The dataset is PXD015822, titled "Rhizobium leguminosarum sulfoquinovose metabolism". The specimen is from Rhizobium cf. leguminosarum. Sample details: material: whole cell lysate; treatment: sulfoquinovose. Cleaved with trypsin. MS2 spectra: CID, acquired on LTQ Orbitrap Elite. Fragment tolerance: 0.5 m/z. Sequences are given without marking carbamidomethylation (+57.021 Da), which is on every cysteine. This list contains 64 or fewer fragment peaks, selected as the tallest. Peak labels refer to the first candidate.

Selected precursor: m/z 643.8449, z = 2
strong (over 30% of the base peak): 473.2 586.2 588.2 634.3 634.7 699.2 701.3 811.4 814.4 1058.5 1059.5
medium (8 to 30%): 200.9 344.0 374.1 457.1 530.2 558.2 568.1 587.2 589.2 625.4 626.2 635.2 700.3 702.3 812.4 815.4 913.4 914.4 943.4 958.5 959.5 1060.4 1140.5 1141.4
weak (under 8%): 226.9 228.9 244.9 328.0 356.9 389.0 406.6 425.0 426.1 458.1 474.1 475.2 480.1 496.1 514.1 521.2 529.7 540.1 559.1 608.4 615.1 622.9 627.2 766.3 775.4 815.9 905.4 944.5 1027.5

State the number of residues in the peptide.
Residue count: 11.

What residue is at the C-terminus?
That is lysine (K).

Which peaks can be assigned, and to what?
701.3 = y6, 588.2 = y5, 586.2 = b5, 814.4 = y7, 473.2 = y4, 634.7 = parent-H2O 2+, 1058.5 = y9, 699.2 = b6, 374.1 = y3, 943.4 = y8, 913.4 = b8, 568.1 = b5-H2O, 1140.5 = b10, 702.3 = y6 isotope, 344.0 = b3, 558.2 = a5, 700.3 = b6 isotope, 589.2 = y5 isotope, 530.2 = y9 2+, 815.4 = y7 isotope, 1141.4 = b10 isotope, 200.9 = a2, 587.2 = b5 isotope, 914.4 = b8 isotope, 474.1 = y4 isotope, 228.9 = b2, 1027.5 = b9, 944.5 = y8 isotope

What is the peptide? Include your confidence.
* DLDEILDVNIK | very strong